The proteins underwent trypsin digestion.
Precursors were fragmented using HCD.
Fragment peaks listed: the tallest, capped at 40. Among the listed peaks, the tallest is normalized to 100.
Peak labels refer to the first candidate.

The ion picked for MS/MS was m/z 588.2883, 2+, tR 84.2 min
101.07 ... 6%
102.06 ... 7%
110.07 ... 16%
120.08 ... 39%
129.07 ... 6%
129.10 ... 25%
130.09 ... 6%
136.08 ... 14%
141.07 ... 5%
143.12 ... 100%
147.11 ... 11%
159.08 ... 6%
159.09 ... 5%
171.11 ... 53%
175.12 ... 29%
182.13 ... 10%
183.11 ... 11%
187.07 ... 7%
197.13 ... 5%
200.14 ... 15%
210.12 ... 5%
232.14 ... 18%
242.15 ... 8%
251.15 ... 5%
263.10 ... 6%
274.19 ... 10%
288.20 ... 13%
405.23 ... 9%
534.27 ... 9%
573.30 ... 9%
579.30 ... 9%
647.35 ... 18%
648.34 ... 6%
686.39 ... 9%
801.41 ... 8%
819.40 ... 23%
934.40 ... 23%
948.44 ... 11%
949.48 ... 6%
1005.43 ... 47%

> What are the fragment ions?
175.12 y1 | 274.19 y2 | 405.23 y3 | 534.27 y4 | 647.35 y5 | 819.40 y7 | 171.11 b2 | 242.15 b3 | 143.12 a2 | 159.08 internal AD-CO | 187.07 internal AD | 102.06 immonium E

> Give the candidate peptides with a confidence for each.
AVADGDLEMVR (confident)

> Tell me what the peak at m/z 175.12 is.
m/z 175.12 corresponds to y1, i.e. the last residue (R), charge 1+.

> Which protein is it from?
Ankyrin repeat domain-containing protein 27 (ANKRD27, Q96NW4), residues 676 to 686.

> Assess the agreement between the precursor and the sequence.
Referenced to the computed m/z of 588.2899, the error is -2.7 ppm.

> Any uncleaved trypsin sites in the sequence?
No missed cleavages.